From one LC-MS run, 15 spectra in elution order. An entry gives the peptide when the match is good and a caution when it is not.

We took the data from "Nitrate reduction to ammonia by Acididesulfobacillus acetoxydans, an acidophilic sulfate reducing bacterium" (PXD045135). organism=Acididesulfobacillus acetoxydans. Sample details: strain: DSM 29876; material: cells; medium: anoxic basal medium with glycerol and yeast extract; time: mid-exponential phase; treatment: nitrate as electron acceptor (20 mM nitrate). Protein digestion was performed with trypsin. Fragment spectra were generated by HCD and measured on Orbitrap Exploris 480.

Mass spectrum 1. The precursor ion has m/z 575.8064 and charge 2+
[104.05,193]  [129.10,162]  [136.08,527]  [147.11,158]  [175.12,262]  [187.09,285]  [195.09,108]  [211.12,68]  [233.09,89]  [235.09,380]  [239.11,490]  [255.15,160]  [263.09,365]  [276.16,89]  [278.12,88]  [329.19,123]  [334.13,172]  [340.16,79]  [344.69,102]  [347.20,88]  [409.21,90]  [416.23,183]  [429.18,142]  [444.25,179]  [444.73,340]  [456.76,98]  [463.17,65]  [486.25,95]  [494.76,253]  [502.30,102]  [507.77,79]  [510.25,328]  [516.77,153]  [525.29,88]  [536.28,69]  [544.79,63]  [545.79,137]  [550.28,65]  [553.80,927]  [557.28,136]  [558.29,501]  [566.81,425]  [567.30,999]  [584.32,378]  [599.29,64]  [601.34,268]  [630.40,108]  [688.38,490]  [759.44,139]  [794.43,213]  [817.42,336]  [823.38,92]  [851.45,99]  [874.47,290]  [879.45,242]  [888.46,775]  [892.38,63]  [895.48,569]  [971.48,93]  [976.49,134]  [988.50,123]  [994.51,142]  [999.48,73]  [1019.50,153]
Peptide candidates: unidentified

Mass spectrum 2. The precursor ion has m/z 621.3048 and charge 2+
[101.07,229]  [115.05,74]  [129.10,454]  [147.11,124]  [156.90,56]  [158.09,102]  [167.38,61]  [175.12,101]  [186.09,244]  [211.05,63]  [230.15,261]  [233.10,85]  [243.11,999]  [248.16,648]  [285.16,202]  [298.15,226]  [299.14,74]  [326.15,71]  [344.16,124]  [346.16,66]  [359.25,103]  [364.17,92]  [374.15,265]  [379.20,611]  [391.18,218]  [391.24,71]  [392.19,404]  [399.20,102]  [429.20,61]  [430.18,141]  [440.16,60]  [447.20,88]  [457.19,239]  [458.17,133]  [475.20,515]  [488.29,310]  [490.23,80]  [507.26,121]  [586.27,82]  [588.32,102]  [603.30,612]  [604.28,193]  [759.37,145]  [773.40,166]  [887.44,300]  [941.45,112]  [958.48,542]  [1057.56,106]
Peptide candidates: none found

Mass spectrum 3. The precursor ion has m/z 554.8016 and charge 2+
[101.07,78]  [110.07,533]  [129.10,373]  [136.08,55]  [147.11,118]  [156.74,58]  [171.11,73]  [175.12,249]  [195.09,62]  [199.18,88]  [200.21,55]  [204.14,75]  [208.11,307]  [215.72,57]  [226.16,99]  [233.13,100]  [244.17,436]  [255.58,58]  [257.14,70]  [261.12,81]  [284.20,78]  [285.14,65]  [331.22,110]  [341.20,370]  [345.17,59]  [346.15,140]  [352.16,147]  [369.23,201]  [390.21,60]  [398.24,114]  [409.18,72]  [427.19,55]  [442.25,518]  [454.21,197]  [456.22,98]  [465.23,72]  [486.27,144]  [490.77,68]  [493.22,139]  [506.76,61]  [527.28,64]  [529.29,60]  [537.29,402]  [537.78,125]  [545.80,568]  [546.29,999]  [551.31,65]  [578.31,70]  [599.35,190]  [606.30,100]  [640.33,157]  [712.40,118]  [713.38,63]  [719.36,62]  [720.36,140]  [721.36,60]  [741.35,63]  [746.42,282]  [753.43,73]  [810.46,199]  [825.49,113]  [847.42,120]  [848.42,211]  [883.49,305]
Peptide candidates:
- QPHFINQPK	firm
Bond coverage: 7 of 8 | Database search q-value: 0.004
What each peak is: {"546.29": "precursor-NH3++", "545.80": "precursor-H2O++", "110.07": "imm. H", "442.25": "y7++", "244.17": "y2", "129.10": "y1-H2O", "208.11": "b2-H2O", "883.49": "y7", "746.42": "y6", "848.42": "b7-NH3", "599.35": "y5", "486.27": "y4", "346.15": "b3-NH3", "493.22": "b4-NH3", "847.42": "b7-H2O", "147.11": "y1", "606.30": "b5-NH3", "226.16": "y2-H2O", "101.07": "a1", "257.14": "HF-CO internal", "490.77": "y8++", "285.14": "HF internal", "719.36": "b6-H2O", "345.17": "b3-H2O"}

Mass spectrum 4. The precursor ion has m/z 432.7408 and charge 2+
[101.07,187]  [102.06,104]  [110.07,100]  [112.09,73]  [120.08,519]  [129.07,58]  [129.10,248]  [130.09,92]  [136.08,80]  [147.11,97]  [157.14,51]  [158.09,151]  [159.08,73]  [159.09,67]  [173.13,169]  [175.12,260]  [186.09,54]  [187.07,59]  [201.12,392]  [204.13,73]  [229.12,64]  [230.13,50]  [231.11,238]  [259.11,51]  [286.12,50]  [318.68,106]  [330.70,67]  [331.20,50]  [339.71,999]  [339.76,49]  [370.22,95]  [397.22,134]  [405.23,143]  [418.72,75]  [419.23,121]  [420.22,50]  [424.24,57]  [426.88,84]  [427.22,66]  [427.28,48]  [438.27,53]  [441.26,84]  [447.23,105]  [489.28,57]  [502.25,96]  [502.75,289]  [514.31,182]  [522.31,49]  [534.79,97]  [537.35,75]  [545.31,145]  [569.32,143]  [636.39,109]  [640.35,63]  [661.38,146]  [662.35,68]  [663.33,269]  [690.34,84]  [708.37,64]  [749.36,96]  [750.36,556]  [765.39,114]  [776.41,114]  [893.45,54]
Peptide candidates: unknown

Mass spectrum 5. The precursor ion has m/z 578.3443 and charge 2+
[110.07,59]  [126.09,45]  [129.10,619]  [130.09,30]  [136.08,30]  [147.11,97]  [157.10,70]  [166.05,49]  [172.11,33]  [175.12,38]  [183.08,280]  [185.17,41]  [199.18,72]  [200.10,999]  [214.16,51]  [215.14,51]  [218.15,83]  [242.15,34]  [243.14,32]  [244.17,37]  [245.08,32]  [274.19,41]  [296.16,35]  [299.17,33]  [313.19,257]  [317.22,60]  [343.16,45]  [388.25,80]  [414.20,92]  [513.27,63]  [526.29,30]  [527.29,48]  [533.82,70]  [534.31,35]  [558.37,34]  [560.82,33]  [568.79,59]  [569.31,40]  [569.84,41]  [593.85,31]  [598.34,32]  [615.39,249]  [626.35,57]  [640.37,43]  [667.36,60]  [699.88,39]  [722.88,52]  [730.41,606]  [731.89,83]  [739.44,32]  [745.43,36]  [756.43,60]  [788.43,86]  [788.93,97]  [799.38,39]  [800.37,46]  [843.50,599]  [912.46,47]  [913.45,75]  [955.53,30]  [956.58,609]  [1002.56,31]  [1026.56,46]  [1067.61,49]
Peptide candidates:
- AQLLDGK(+42.01)AVAK	firm
Bond coverage: 8 of 10 | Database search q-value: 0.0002
What each peak is: {"200.10": "b2", "129.10": "y1-H2O", "956.58": "y9", "730.41": "y7", "843.50": "y8", "183.08": "b2-NH3", "313.19": "b3", "615.39": "y6", "147.11": "y1", "414.20": "DGK(+42.01)A internal", "218.15": "y2", "533.82": "y10-H2O++", "317.22": "y3", "214.16": "QL-CO internal", "1067.61": "y10-NH3", "343.16": "DGK(+42.01) internal", "126.09": "imm. K(ac)-NH3", "296.16": "b3-NH3", "534.31": "y10-NH3++", "242.15": "QL internal", "558.37": "y5", "172.11": "a2", "299.17": "GK(+42.01)A internal", "130.09": "y1-NH3"}

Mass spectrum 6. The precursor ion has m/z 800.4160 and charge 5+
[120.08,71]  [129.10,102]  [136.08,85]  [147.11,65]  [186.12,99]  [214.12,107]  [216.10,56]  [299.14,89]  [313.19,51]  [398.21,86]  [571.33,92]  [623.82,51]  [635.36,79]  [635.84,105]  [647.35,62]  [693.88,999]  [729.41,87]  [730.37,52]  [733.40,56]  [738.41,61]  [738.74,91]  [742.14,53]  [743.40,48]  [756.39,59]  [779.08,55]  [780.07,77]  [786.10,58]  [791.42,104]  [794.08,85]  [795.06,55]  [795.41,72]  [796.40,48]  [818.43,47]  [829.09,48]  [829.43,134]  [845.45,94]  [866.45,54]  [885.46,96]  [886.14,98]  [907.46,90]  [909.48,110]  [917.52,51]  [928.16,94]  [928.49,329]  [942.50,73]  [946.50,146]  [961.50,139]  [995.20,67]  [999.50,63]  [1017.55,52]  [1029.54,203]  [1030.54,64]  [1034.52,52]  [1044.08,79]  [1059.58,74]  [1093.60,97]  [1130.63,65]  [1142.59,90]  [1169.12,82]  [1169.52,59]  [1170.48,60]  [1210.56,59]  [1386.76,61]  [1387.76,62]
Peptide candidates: no reliable match

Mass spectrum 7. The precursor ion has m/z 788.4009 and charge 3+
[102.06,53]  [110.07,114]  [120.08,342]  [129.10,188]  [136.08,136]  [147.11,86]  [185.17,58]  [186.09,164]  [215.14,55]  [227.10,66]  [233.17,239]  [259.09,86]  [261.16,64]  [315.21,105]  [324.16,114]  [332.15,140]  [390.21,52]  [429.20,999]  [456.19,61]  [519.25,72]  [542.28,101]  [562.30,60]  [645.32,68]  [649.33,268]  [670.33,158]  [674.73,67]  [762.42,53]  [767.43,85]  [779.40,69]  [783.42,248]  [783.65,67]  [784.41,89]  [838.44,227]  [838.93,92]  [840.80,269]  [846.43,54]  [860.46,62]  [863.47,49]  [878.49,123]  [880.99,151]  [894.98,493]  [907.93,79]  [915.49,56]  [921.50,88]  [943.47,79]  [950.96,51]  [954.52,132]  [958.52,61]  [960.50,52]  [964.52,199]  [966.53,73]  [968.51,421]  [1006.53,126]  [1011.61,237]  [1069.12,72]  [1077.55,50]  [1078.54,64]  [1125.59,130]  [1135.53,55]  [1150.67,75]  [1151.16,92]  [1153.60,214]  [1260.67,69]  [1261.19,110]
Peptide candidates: unknown

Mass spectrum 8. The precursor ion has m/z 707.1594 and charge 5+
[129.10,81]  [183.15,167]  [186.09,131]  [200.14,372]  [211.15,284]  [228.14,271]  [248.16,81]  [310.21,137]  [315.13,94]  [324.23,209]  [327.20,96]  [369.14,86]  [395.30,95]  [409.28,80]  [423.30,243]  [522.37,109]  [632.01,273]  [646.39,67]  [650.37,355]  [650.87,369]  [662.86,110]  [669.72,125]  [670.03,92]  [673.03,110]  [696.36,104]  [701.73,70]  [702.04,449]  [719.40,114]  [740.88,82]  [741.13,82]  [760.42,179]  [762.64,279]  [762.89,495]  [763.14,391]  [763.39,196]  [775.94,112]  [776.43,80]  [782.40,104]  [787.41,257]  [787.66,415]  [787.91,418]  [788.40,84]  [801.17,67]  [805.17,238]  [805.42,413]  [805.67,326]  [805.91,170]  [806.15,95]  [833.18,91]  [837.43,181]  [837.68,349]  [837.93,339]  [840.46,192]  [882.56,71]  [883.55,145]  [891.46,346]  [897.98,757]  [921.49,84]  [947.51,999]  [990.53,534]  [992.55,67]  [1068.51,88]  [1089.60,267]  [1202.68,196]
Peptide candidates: unknown
Seems to contain ions of: LPLVVMNGDLLTK [z=2] - b2 211.15, y2 248.16, b3 324.23, b4 423.30, b5 522.37, y7 760.42, y8 891.46, y9 990.53, y10 1089.60, y11 1202.68

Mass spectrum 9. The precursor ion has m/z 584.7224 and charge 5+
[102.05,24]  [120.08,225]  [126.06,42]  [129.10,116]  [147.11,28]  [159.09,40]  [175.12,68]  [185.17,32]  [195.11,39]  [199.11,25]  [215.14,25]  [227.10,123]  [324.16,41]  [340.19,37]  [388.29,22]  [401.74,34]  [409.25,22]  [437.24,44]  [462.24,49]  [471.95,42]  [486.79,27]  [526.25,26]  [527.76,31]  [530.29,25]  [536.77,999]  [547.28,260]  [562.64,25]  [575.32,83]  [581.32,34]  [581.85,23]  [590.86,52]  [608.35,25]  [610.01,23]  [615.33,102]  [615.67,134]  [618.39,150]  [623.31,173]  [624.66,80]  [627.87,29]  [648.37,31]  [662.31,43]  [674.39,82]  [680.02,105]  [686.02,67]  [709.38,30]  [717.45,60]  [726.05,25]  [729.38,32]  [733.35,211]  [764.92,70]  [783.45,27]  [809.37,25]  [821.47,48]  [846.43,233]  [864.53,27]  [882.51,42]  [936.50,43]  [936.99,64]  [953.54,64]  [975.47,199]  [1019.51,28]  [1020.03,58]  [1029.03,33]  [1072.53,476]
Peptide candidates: no confident match

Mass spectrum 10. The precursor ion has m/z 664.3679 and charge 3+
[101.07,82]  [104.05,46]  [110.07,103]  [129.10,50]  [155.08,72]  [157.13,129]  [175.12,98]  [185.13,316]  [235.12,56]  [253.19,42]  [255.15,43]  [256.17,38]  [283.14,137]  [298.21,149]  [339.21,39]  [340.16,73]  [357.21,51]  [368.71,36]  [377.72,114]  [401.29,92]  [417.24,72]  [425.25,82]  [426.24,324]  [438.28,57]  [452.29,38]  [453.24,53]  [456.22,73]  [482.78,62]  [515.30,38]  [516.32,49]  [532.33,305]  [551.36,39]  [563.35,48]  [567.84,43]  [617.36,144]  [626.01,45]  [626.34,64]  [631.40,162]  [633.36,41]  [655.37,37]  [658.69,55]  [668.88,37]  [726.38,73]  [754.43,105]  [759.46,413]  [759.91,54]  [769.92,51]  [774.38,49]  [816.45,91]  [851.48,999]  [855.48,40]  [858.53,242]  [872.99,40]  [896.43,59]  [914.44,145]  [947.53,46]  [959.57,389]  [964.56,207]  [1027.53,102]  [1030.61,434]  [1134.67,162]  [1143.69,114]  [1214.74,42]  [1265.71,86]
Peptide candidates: unidentified
Seems to contain ions of: IAIATVQVPFLR [z=2] - y1 175.12, b2 185.13, b3 298.21, y4 532.33, y5 631.40, y6 759.46, y9 1030.61, y10 1143.69

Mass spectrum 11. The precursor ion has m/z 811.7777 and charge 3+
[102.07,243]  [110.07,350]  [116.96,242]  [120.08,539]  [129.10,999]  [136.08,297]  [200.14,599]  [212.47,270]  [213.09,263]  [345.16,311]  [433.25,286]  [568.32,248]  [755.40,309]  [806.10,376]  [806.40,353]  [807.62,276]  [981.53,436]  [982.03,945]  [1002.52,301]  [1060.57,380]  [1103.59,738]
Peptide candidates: no confident match

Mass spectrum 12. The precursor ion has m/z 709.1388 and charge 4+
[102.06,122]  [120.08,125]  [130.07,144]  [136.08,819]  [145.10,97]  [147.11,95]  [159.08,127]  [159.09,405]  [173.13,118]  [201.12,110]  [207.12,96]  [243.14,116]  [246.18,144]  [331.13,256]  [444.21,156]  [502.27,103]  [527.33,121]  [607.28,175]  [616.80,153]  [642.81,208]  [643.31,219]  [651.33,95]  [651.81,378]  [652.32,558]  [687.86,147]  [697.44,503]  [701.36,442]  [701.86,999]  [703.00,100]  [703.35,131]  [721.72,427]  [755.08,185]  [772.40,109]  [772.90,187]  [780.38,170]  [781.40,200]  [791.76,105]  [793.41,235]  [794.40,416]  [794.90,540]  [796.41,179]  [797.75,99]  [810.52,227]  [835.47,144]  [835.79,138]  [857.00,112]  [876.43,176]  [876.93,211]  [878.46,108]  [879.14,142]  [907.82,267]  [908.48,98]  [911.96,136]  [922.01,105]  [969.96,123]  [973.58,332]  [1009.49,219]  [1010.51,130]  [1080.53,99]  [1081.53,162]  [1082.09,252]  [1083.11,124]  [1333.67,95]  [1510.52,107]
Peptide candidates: no peptide assigned

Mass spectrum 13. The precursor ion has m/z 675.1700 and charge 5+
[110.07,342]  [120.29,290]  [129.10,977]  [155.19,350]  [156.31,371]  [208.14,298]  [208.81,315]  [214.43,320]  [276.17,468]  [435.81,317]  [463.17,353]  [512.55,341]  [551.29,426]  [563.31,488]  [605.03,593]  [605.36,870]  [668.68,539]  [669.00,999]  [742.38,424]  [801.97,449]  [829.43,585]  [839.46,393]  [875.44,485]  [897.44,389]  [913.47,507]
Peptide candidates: no reliable match

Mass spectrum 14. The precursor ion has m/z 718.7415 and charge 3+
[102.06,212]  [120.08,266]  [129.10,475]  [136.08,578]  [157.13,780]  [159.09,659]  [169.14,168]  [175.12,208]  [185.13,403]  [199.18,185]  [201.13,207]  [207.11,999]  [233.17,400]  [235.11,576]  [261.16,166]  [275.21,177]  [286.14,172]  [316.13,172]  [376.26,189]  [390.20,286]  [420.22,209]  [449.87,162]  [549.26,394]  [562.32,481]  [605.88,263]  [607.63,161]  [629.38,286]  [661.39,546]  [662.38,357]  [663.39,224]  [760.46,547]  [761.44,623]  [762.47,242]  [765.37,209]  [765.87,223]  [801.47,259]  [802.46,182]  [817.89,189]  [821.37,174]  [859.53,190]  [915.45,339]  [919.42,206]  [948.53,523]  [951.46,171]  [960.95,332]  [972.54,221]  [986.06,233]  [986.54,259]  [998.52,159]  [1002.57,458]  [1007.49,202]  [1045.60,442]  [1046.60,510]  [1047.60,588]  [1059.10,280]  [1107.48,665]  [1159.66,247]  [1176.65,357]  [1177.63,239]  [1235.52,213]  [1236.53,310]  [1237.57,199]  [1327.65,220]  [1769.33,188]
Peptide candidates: none found

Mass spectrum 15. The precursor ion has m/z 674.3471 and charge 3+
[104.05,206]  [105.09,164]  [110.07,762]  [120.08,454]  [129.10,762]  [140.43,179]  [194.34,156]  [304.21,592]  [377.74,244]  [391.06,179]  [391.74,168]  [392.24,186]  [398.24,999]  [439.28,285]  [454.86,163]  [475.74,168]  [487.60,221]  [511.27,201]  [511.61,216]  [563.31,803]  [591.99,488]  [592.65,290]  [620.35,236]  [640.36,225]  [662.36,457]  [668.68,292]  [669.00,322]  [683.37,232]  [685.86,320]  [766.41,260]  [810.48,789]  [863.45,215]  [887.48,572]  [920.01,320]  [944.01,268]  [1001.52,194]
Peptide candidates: unidentified